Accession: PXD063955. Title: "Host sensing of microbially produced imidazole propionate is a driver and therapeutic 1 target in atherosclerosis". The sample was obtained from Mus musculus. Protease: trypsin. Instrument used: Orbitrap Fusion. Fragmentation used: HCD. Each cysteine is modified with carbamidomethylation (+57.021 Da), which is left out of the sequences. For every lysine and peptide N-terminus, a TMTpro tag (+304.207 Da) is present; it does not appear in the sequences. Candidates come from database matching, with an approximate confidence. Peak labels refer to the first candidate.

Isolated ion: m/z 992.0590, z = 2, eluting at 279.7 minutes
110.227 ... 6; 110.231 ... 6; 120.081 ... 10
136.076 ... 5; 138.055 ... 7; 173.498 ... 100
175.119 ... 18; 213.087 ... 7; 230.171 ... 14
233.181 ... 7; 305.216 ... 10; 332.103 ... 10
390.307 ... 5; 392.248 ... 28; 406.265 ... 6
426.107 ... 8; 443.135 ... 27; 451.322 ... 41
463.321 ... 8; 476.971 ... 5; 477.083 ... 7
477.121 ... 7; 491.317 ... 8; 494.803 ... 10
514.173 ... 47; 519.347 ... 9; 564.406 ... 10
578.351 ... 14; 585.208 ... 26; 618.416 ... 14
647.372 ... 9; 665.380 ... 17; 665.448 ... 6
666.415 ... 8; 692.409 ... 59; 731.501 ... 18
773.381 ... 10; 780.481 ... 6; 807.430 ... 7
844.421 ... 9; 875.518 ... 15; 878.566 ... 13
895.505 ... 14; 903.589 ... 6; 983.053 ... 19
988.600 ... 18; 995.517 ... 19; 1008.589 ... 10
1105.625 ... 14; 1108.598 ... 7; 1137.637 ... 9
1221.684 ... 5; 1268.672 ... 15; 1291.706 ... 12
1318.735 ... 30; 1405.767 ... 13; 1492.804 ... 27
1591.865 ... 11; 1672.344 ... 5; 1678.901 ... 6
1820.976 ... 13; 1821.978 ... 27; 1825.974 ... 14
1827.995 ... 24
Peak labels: y1 +R = 175.119, y6 = 692.409, y7 +D = 807.430, y9 +ST = 995.517, y10 +L = 1108.598, y11 +L = 1221.684, y12 +P = 1318.735, y13 +S = 1405.767, y14 +S = 1492.804, y15 +V = 1591.865, b1 +S = 392.248, b2 +V = 491.317, b3 +S = 578.351, b4 +S = 665.380, b6 +PL = 875.518, b7 +L = 988.600, b10 +STD = 1291.706, b4-H2O = 647.372, a2 = 463.321, precursor-H2O²⁺ = 983.053, imm F = 120.081, cleaved tag = 305.216
Suggested sequence: SVSSPLLSTDAVSFLR
Estimated probability: 0.99
PTMs: only the fixed ones
Formula: C82[13C]7H148N20[15N]2O28
Mass error: +1.3 ppm
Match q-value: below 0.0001
From protein: Epidermal growth factor receptor kinase substrate 8-like protein 2 (Eps8l2, Q99K30)
Measured neutral mass: 1982.103 Da